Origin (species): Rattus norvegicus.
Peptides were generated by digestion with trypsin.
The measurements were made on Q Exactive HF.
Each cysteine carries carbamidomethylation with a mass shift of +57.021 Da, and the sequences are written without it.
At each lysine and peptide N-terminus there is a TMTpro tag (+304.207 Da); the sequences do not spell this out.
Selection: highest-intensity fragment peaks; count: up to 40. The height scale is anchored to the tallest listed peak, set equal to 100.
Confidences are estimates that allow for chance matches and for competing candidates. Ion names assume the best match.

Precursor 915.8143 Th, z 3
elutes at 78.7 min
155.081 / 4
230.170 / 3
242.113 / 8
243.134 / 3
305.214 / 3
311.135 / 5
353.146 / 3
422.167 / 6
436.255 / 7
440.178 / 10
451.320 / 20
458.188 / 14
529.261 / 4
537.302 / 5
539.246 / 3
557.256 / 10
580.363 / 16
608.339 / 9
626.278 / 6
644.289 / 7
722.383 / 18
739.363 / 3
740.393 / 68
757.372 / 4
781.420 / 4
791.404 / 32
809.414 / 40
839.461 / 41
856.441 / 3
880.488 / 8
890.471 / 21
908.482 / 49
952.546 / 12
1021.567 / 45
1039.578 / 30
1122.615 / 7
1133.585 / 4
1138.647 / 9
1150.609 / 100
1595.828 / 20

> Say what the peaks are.
451.320: y1 +K
580.363: y2 +E
740.393: y3 +C
839.461: y4 +V
952.546: y5 +L
1039.578: y6 +S
1138.647: y7 +V
1595.828: y12
436.255: b1 +M
537.302: b2 +T
608.339: b3 +A
722.383: b4 +N
809.414: b5 +S
908.482: b6 +V
1021.567: b7 +L
1150.609: b8 +E
791.404: b5-H2O
890.471: b6-H2O
1133.585: b8-NH3
781.420: a5
880.488: a6
1122.615: a8
155.081: internal PG
242.113: internal PGS
243.134: internal LE
458.188: internal PGSSE
557.256: internal PGSSEV
305.214: whole tag

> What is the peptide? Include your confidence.
MTANSVLEPGSSEVSLVCEK
Posterior probability: 0.99

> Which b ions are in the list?
b1, b2, b3, b4, b5, b6, b7 and b8.

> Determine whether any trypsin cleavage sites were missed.
No missed sites.

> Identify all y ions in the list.
y1, y2, y3, y4, y5, y6, y7 and y12.